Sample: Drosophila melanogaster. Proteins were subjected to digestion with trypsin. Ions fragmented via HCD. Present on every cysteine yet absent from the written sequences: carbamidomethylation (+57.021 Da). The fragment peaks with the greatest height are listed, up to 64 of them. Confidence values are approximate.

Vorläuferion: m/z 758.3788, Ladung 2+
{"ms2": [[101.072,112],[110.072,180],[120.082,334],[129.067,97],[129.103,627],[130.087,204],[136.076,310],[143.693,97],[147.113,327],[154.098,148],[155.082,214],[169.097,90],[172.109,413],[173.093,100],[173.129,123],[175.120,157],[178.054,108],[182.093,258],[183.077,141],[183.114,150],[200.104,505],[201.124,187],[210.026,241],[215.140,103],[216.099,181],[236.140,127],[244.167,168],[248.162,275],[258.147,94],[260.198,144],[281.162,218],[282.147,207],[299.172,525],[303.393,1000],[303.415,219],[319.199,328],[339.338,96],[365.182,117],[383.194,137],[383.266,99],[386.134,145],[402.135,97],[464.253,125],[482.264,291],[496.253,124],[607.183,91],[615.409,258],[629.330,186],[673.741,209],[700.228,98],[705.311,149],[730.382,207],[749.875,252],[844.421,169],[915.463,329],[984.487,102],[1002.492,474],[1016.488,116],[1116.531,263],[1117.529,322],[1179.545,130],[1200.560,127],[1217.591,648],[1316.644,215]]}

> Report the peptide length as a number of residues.
Peptide length = 14 residues.

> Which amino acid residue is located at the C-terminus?
Lysine [K].

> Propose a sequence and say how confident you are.
QAVTNSANTFYATK
Chance of being right: 99%

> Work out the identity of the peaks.
- y1+, 147.113
- y2+, 248.162
- y3+, 319.199
- y4+, 482.264
- y5+, 629.330
- y6+, 730.382
- y7+, 844.421
- y8+, 915.463
- y9+, 1002.492
- y10+, 1116.531
- y11+, 1217.591
- y12+, 1316.644
- b2+, 200.104
- b3+, 299.172
- y1-H2O+, 129.103
- y1-NH3+, 130.087
- y4-H2O+, 464.253
- y9-H2O+, 984.487
- y11-NH3+, 1200.560
- b2-H2O+, 182.093
- b2-NH3+, 183.077
- b3-H2O+, 281.162
- b3-NH3+, 282.147
- b4-NH3+, 383.194
- b5-H2O+, 496.253
- b10-H2O+, 1016.488
- b11-H2O+, 1179.545
- a1+, 101.072
- a2+, 172.109
- precursor-NH3++, 749.875
- internal AT-H2O, 155.082
- internal AT, 173.093
- internal VT-CO, 173.129
- internal VT-H2O, 183.114
- internal VT, 201.124
- internal TN, 216.099
- F immonium, 120.082
- Y immonium, 136.076
- y10+ iso1, 1117.529

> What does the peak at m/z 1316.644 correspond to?
m/z 1316.644 = y12+; the last 12 residues (VTNSANTFYATK), charge 1+.

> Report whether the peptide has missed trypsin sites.
Missed sites: 0.

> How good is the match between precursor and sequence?
With a calculated m/z of 758.3755, the error comes to +4.3 ppm.

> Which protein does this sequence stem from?
Heat shock 70 kDa protein cognate 5 (Hsc70-5, P29845), residues 107 to 120.